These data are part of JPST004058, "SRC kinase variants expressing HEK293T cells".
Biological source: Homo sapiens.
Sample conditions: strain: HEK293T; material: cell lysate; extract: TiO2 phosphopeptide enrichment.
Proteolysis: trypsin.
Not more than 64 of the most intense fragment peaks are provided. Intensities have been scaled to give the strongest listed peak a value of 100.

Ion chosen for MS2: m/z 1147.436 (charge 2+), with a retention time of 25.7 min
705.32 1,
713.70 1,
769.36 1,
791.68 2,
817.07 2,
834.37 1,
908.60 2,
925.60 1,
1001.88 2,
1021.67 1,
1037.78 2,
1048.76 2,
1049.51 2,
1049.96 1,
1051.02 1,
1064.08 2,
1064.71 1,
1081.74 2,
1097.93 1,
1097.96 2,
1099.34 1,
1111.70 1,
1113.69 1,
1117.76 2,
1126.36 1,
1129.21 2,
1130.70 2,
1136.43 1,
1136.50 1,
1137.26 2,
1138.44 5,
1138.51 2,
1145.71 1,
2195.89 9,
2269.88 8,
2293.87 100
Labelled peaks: 2293.87 = precursor | 1138.44 = precursor-H2O++ | 705.32 = y_5 | 834.37 = y_6
Rank 1: ERT[Phospho]PES[Phospho]EEENVEWETNR
Assignment confidence: 55%
Neutral mass: 2292.857 Da